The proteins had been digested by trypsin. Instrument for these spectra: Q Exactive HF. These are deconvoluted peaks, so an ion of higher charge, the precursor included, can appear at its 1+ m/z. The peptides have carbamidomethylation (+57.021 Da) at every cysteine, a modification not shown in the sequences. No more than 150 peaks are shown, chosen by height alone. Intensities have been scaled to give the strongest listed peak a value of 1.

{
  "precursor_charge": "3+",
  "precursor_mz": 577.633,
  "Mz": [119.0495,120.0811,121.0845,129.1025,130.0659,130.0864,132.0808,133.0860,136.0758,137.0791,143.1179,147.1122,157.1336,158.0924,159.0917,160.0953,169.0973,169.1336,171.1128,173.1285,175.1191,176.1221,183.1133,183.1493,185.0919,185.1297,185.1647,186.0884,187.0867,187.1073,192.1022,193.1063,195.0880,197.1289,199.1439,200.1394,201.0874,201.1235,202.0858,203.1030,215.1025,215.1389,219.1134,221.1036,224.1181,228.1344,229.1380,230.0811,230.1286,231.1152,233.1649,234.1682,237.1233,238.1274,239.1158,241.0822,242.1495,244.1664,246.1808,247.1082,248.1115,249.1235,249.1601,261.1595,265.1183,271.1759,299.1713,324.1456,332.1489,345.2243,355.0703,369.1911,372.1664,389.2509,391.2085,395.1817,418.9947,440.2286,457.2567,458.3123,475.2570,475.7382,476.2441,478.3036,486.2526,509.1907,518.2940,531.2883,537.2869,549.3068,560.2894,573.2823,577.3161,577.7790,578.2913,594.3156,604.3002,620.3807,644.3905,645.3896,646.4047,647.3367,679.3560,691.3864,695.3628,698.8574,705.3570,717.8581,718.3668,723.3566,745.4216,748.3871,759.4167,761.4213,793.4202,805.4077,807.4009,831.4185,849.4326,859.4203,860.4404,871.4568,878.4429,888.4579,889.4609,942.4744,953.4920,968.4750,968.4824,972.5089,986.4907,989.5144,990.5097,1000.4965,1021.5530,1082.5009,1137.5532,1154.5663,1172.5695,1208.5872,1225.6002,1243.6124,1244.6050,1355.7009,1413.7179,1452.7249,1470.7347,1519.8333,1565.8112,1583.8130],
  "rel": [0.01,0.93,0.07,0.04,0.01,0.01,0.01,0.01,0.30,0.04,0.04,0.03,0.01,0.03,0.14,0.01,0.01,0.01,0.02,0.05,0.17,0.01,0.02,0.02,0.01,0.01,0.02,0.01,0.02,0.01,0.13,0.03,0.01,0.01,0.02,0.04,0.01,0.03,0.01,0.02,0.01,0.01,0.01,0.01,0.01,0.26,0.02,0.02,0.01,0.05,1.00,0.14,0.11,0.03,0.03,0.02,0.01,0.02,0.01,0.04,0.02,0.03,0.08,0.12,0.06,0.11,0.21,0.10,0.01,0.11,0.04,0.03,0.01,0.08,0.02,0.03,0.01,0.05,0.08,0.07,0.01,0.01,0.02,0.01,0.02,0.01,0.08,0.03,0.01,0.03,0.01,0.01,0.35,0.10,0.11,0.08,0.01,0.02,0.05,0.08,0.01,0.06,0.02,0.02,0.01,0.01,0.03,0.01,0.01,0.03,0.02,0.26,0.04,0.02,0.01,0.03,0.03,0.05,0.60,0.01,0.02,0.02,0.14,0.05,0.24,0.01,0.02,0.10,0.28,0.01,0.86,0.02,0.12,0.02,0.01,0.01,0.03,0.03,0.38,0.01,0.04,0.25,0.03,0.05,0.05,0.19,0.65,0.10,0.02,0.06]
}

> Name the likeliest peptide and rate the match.
FIGGLAWHTTEETLR
Assignment confidence: 99%

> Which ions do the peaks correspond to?
120.0811 (immonium F), 121.0845 (immonium F 13C), 143.1179 (internal-IG-CO), 157.1336 (internal-LA-CO), 158.0924 (y1-NH3), 159.0917 (immonium W), 160.0953 (immonium W 13C), 171.1128 (internal-IG), 175.1191 (y1), 176.1221 (y1 13C), 185.0919 (internal-TT-H2O), 185.1297 (internal-LA), 197.1289 (internal-TL-H2O), 203.1030 (internal-TT), 215.1389 (internal-TL), 221.1036 (internal-HT-H2O), 228.1344 (internal-IGG), 229.1380 (internal-IGG 13C), 233.1649 (a2), 234.1682 (a2 13C), 239.1158 (internal-HT), 242.1495 (internal-GLA), 261.1595 (b2), 271.1759 (y2-NH3), 299.1713 (internal-GGLA), 324.1456 (internal-WH), 389.2509 (y3), 395.1817 (internal-AWH), 518.2940 (y4), 647.3367 (y5), 748.3871 (y6), 831.4185 (y7-H2O), 849.4326 (y7), 968.4824 (y8-H2O), 986.4907 (y8), 1154.5663 (y9-H2O), 1172.5695 (y9), 1225.6002 (y10-H2O), 1243.6124 (y10), 1244.6050 (y10 13C), 1413.7179 (y12), 1452.7249 (y13-H2O), 1470.7347 (y13), 1565.8112 (y14-H2O), 1583.8130 (y14)

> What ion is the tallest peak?
Assignment for m/z 233.1649: a2, i.e. the first 2 residues (FI), charge 1+, minus CO.